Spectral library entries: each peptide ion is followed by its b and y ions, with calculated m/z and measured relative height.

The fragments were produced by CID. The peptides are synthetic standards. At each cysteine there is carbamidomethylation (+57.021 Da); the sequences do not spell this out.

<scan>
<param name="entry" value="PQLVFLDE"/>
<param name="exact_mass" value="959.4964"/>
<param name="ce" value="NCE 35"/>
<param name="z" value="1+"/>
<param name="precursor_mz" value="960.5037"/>
<mz>339.203 376.171 438.271 523.240 585.340 622.308 698.424 735.392 813.451 863.451</mz>
<intensity>20 4 36 7 34 7 77 13 100 4</intensity>
<annotation>"b3" "y3" "b4" "y4" "b5" "y5" "b6" "y6" "b7" "y7"</annotation>
</scan>

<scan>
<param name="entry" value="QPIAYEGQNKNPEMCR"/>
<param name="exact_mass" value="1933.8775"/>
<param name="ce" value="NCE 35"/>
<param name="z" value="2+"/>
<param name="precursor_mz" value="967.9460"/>
<mz>692.285 798.848 806.328 855.390 903.917 934.423 1233.546 1362.589 1525.652</mz>
<intensity>60 20 40 30 100 30 50 30 10</intensity>
<annotation>"y5" "y13++" "y6" "y14++" "y15++" "y7" "y10" "y11" "y12"</annotation>
</scan>

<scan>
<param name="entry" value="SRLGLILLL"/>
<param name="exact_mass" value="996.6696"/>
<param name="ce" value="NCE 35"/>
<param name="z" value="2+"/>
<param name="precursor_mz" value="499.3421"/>
<mz>245.186 358.270 414.246 433.795 455.826 471.354 527.330 640.414 641.460 753.498 754.544 866.582</mz>
<intensity>17 8 1 100 2 10 5 15 5 41 18 15</intensity>
<annotation>"y2" "y3" "b4" "b8++" "y8++" "y4" "b5" "b6" "y6" "b7" "y7" "b8"</annotation>
</scan>

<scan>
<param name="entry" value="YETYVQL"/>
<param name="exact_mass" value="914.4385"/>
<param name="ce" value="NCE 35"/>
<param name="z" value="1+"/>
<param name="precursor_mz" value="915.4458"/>
<mz>260.160 293.113 359.229 394.161 522.292 557.224 623.340 656.293 784.351</mz>
<intensity>1 6 9 12 9 19 11 100 78</intensity>
<annotation>"y2" "b2" "y3" "b3" "y4" "b4" "y5" "b5" "b6"</annotation>
</scan>

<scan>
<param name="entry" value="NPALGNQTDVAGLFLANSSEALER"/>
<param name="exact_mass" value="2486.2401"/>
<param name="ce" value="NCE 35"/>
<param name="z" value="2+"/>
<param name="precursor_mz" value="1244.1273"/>
<mz>396.224 417.246 453.246 488.283 567.289 617.325 675.357 695.347 704.357 739.386 791.389 796.395 846.434 896.957 905.432 911.422 976.469 1010.490 1018.008 1046.519 1081.527 1089.553 1103.061 1138.549 1187.106 1236.622 1251.633 1349.706 1398.701 1406.727 1477.765 1511.785 1576.833 1582.822 1691.860 1696.865 1783.897 1792.908 1870.929 1920.966</mz>
<intensity>3 8 5 11 4 7 1 9 15 6 31 6 2 7 74 20 97 33 7 13 38 93 55 35 71 69 5 19 28 100 94 26 29 19 28 12 4 27 1 6</intensity>
<annotation>"b4" "y3" "b5" "y4" "b6" "y5" "y12++" "b7" "y6" "y14++" "y7" "b8" "y16++" "y17++" "y8" "b9" "y9" "b10" "y19++" "y20++" "b11" "y10" "y21++" "b12" "y23++" "y11" "b13" "y12" "b14" "y13" "y14" "b15" "y15" "b16" "y16" "b17" "b18" "y17" "b19" "y18"</annotation>
</scan>

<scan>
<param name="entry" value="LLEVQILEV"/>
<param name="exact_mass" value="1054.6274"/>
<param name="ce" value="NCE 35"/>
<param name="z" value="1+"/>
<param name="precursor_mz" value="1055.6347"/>
<mz>356.218 455.286 583.345 601.356 696.429 700.424 809.513 829.467 938.556</mz>
<intensity>4 5 17 5 50 2 56 2 100</intensity>
<annotation>"b3" "b4" "b5" "y5" "b6" "y6" "b7" "y7" "b8"</annotation>
</scan>

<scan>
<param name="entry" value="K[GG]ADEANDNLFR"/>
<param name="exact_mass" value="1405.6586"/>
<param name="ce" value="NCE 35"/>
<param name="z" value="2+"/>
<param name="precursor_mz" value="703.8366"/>
<mz>314.182 315.148 322.187 372.170 389.696 425.214 429.209 435.271 486.704 543.247 547.249 549.314 558.252 582.768 629.289 664.341 743.332 778.384 849.421 858.359 972.402 978.464 1085.486 1093.491 1164.528 1232.554</mz>
<intensity>24 4 21 6 16 7 22 10 4 2 2 44 18 3 22 26 7 41 58 19 5 39 13 100 13 11</intensity>
<annotation>"b2" "b5++" "y2" "b6++" "y6++" "y7++" "b3" "y3" "b8++" "b9++" "y9++" "y4" "b4" "y10++" "b5" "y5" "b6" "y6" "y7" "b7" "b8" "y8" "b9" "y9" "y10" "b10"</annotation>
</scan>

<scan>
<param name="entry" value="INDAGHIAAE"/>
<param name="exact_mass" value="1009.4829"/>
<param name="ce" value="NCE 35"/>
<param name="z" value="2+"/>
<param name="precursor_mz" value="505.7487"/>
<mz>148.060 219.098 228.134 290.135 299.153 334.672 343.161 361.185 392.185 396.704 403.219 414.198 432.222 449.207 471.220 540.278 597.299 608.279 668.336 721.363 783.363 792.400 863.437 897.406</mz>
<intensity>16 39 26 9 1 3 22 7 6 6 10 8 27 23 40 7 28 12 29 28 100 72 94 28</intensity>
<annotation>"y1" "y2" "b2" "y3" "y6++" "y7++" "b3" "b7++" "y8++" "b8++" "y4" "b4" "b9++" "y9++" "b5" "y5" "y6" "b6" "y7" "b7" "y8" "b8" "b9" "y9"</annotation>
</scan>

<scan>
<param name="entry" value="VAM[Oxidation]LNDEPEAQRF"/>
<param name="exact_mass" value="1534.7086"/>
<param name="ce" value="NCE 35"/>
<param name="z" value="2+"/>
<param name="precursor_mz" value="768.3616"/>
<mz>318.148 322.187 374.193 431.232 450.246 521.283 545.275 553.249 609.791 650.326 660.302 683.309 685.822 718.827 747.378 789.345 876.421 886.398 991.448 1015.440 1086.477 1105.491 1214.536</mz>
<intensity>2 12 1 9 15 26 7 1 2 4 9 2 60 5 100 22 28 1 17 10 11 22 13</intensity>
<annotation>"b3" "y2" "y6++" "b4" "y3" "y4" "b5" "y9++" "y10++" "y5" "b6" "y11++" "b12++" "y12++" "y6" "b7" "y7" "b8" "y8" "b9" "b10" "y9" "b11"</annotation>
</scan>

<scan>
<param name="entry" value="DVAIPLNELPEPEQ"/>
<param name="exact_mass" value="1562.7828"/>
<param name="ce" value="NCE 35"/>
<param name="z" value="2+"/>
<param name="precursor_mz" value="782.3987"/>
<mz>286.140 373.172 399.224 599.267 609.361 712.351 723.404 841.394 852.446 955.437 965.530 1062.583 1165.573 1191.626 1278.658 1417.721</mz>
<intensity>16 14 26 29 3 18 3 3 15 4 29 2 100 19 2 4</intensity>
<annotation>"b3" "y3" "b4" "y5" "b6" "y6" "b7" "y7" "b8" "y8" "b9" "b10" "y10" "b11" "y11" "b13"</annotation>
</scan>

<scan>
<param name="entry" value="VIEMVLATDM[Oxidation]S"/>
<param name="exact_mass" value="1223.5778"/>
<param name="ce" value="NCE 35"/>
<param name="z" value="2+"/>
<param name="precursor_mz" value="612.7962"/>
<mz>213.160 253.085 342.202 368.112 469.160 473.243 540.197 572.311 653.281 685.395 752.349 756.432 857.480 883.390 972.507 1119.542</mz>
<intensity>6 12 6 19 75 12 84 75 84 94 6 100 19 6 6 3</intensity>
<annotation>"b2" "y2" "b3" "y3" "y4" "b4" "y5" "b5" "y6" "b6" "y7" "b7" "b8" "y8" "b9" "b10"</annotation>
</scan>

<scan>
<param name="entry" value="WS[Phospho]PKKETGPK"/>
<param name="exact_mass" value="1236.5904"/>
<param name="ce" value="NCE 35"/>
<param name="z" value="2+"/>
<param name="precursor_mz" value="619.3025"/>
<mz>244.166 266.142 301.187 330.190 354.085 394.237 402.235 418.689 442.764 469.213 497.723 526.263 531.277 546.250 579.233 659.372 707.328 787.467 836.370 884.520 937.418 994.439 1051.518 1091.492</mz>
<intensity>20 2 11 2 35 2 83 5 82 12 12 100 32 16 40 38 5 7 21 79 4 16 1 15</intensity>
<annotation>"y2" "y5++" "y3" "y6++" "b2" "y7++" "y4" "b6++" "y8++" "b7++" "b8++" "y9++" "y5" "b9++" "b4" "y6" "b5" "y7" "b6" "y8" "b7" "b8" "y9" "b9"</annotation>
</scan>

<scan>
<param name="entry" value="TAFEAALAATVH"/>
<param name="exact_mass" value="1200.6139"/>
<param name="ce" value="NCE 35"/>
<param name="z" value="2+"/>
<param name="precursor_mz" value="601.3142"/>
<mz>173.092 255.145 320.160 356.193 427.230 449.203 498.267 515.272 520.240 591.277 611.351 682.388 704.361 753.425 775.398 846.436 882.468 947.483 1029.536</mz>
<intensity>2 6 8 56 100 15 94 78 22 25 46 54 52 43 77 55 26 7 33</intensity>
<annotation>"b2" "y2" "b3" "y3" "y4" "b4" "y5" "y10++" "b5" "b6" "y6" "y7" "b7" "y8" "b8" "b9" "y9" "b10" "y10"</annotation>
</scan>

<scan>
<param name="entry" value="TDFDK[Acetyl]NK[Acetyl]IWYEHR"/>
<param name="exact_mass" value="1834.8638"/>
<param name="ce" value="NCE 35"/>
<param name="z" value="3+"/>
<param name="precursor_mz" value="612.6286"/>
<mz>217.082 312.178 364.150 395.685 441.220 452.227 467.219 479.177 537.280 594.301 604.284 679.354 736.868 790.363 810.402 867.915 903.447 933.431 1046.515</mz>
<intensity>7 2 1 5 3 2 3 1 2 9 6 15 24 12 100 8 2 3 2</intensity>
<annotation>"b2" "y2" "b3" "y5++" "y3" "y6++" "b7++" "b4" "y7++" "y8++" "y4" "y9++" "y10++" "y5" "y11++" "y12++" "y6" "b7" "b8"</annotation>
</scan>